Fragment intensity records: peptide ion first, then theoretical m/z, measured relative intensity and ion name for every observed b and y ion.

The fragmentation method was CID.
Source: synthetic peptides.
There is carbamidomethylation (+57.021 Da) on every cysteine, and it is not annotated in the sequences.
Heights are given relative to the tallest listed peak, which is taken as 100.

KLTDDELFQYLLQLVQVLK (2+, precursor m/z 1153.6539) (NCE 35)
```
458.261,8.3 "b4"
487.324,11.1 "y4"
573.288,8.3 "b5"
586.392,13.9 "y5"
608.887,8.3 "y10++"
627.306,5.6 "b10++"
683.848,11.1 "b11++"
699.476,19.4 "y6"
702.330,5.6 "b6"
740.390,5.6 "b12++"
802.992,5.6 "y13++"
804.419,13.9 "b13++"
815.415,8.3 "b7"
827.535,27.8 "y7"
860.961,16.7 "b14++"
867.514,11.1 "y14++"
910.496,13.9 "b15++"
940.619,22.2 "y8"
962.483,22.2 "b8"
974.525,5.6 "b16++"
982.541,16.7 "y16++"
1024.059,36.1 "b17++"
1033.064,8.3 "y17++"
1053.703,25.0 "y9"
1080.601,13.9 "b18++"
1089.606,100.0 "y18++"
1090.542,33.3 "b9"
1216.766,22.2 "y10"
1253.605,16.7 "b10"
1344.825,27.8 "y11"
1366.689,16.7 "b11"
1479.773,22.2 "b12"
1491.893,25.0 "y12"
1604.977,11.1 "y13"
1607.832,8.3 "b13"
1720.916,8.3 "b14"
1734.020,11.1 "y14"
1819.984,11.1 "b15"
1849.047,13.9 "y15"
1948.043,2.8 "b16"
```

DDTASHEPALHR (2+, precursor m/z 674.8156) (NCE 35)
```
231.061,2.0 "b2"
312.178,7.0 "y2"
314.122,7.0 "b6++"
332.109,2.0 "b3"
403.146,1.0 "b4"
425.262,5.0 "y3"
430.230,13.0 "y7++"
473.746,18.0 "y8++"
490.178,3.0 "b5"
496.299,3.0 "y4"
509.265,9.0 "y9++"
559.789,56.0 "y10++"
587.760,4.0 "b11++"
593.352,100.0 "y5"
617.302,34.0 "y11++"
627.237,11.0 "b6"
722.394,41.0 "y6"
756.279,50.0 "b7"
853.332,1.0 "b8"
859.453,27.0 "y7"
924.369,3.0 "b9"
946.485,19.0 "y8"
1017.522,4.0 "y9"
1037.453,10.0 "b10"
1174.512,11.0 "b11"
```

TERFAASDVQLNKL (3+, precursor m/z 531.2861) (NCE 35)
```
260.197,3.0 "y2"
308.195,3.0 "y5++"
338.674,2.0 "b6++"
357.729,3.0 "y6++"
374.240,10.0 "y3"
382.190,2.0 "b7++"
387.199,1.0 "b3"
415.243,1.0 "y7++"
439.704,13.0 "b8++"
458.759,4.0 "y8++"
487.324,40.0 "y4"
489.238,24.0 "b9++"
494.277,4.0 "y9++"
553.267,20.0 "b10++"
605.304,2.0 "b5"
609.809,19.0 "b11++"
615.382,20.0 "y5"
666.831,21.0 "b12++"
676.341,5.0 "b6"
681.380,4.0 "y12++"
714.451,3.0 "y6"
730.878,100.0 "b13++"
763.373,2.0 "b7"
829.478,2.0 "y7"
878.400,7.0 "b8"
977.469,3.0 "b9"
```

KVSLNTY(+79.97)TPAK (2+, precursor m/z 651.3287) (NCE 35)
```
218.150,2.0 "y2"
228.171,7.0 "b2"
315.203,22.0 "y3"
380.667,1.0 "y6++"
416.250,9.0 "y4"
428.287,12.0 "b4"
537.747,3.0 "y9++"
542.330,5.0 "b5"
542.757,6.0 "b9++"
578.276,6.0 "b10++"
587.281,7.0 "y10++"
643.377,96.0 "b6"
659.280,11.0 "y5"
760.328,30.0 "y6"
874.371,46.0 "y7"
886.407,6.0 "b7"
987.455,46.0 "y8"
1074.487,100.0 "y9"
1084.507,2.0 "b9"
1155.545,33.0 "b10"
1173.555,35.0 "y10"
```

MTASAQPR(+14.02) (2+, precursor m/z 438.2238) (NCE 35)
```
189.135,8.0 "y1"
233.095,37.0 "b2"
286.187,70.0 "y2"
304.133,9.0 "b3"
322.180,14.0 "y6++"
372.704,21.0 "y7++"
391.165,19.0 "b4"
414.246,39.0 "y3"
462.202,12.0 "b5"
485.283,28.0 "y4"
572.315,51.0 "y5"
590.260,18.0 "b6"
643.352,100.0 "y6"
687.313,2.0 "b7"
744.400,14.0 "y7"
```

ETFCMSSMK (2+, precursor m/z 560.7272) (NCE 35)
```
231.098,4.3 "b2"
278.153,6.4 "y2"
365.185,34.0 "y3"
372.148,6.4 "y6++"
378.166,4.3 "b3"
445.682,44.7 "y7++"
452.217,100.0 "y4"
496.206,6.4 "y8++"
538.197,17.0 "b4"
583.258,66.0 "y5"
669.237,4.3 "b5"
743.288,38.3 "y6"
843.301,4.3 "b7"
890.357,19.2 "y7"
974.342,6.4 "b8"
```

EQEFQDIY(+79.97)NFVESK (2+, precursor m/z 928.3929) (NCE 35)
```
363.187,16.0 "y3"
387.151,5.0 "b3"
462.256,12.0 "y4"
534.219,2.0 "b4"
609.324,12.0 "y5"
662.278,8.0 "b5"
723.367,27.0 "y6"
735.321,22.0 "y11++"
777.305,4.0 "b6"
799.842,7.0 "y12++"
863.872,4.0 "y13++"
890.389,12.0 "b7"
966.397,100.0 "y7"
1079.481,28.0 "y8"
1133.419,6.0 "b8"
1194.508,95.0 "y9"
1247.462,3.0 "b9"
1322.566,14.0 "y10"
1394.530,5.0 "b10"
1469.635,20.0 "y11"
1493.599,11.0 "b11"
1598.677,8.0 "y12"
1622.641,6.0 "b12"
1709.673,1.0 "b13"
```

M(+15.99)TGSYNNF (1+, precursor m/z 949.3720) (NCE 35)
```
280.129,1.0 "y2"
306.112,2.0 "b3"
393.144,11.0 "b4"
394.172,15.0 "y3"
556.207,26.0 "b5"
557.235,24.0 "y4"
644.267,13.0 "y5"
670.250,67.0 "b6"
701.289,32.0 "y6"
784.293,100.0 "b7"
802.337,16.0 "y7"
```

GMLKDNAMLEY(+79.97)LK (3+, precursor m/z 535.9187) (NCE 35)
```
189.069,3.0 "b2"
215.628,2.0 "b4++"
260.197,2.0 "y2"
302.153,2.0 "b3"
316.638,3.0 "y4++"
365.681,6.0 "b7++"
373.180,55.0 "y5++"
430.248,7.0 "b4"
431.202,39.0 "b8++"
438.700,34.0 "y6++"
474.219,8.0 "y7++"
487.744,33.0 "b9++"
503.227,30.0 "y3"
545.275,3.0 "b5"
552.265,4.0 "b10++"
632.269,96.0 "y4"
652.801,9.0 "y10++"
659.318,2.0 "b6"
673.780,4.0 "b11++"
709.344,54.0 "y11++"
730.355,68.0 "b7"
745.353,100.0 "y5"
861.396,43.0 "b8"
876.394,9.0 "y6"
947.431,3.0 "y7"
974.480,2.0 "b9"
```

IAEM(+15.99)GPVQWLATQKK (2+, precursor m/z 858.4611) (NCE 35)
```
575.351,66.7 "y5"
688.435,33.3 "y6"
701.879,100.0 "y12++"
766.401,33.3 "y13++"
801.919,66.7 "y14++"
874.515,66.7 "y7"
1198.694,33.3 "y10"
1255.716,66.7 "y11"
```

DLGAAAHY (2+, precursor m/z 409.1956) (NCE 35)
```
182.081,5.0 "y1"
229.118,38.0 "b2"
286.140,7.0 "b3"
319.140,3.0 "y2"
351.682,1.0 "y7++"
357.177,18.0 "b4"
390.177,12.0 "y3"
428.214,7.0 "b5"
461.214,28.0 "y4"
499.251,1.0 "b6"
532.251,7.0 "y5"
589.273,100.0 "y6"
636.310,4.0 "b7"
```

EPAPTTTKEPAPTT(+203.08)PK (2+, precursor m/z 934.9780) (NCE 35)
```
298.140,1.0 "b3"
395.193,2.0 "b4"
478.240,4.0 "b9++"
496.240,1.0 "b5"
526.767,1.0 "b10++"
597.288,1.0 "b6"
636.838,1.0 "y10++"
661.335,3.0 "b13++"
687.362,2.0 "y11++"
698.336,4.0 "b7"
737.885,2.0 "y12++"
746.393,17.0 "y5"
786.412,44.0 "y13++"
813.399,4.0 "b14++"
817.430,2.0 "y6"
821.930,25.0 "y14++"
826.430,4.0 "b8"
861.925,4.0 "b15++"
870.457,100.0 "y15++"
914.483,33.0 "y7"
955.473,6.0 "b9"
1043.526,23.0 "y8"
1052.526,2.0 "b10"
1123.563,10.0 "b11"
1171.620,14.0 "y9"
1272.668,10.0 "y10"
1373.716,5.0 "y11"
1474.764,2.0 "y12"
1571.816,8.0 "y13"
1625.791,2.0 "b14"
1642.853,2.0 "y14"
```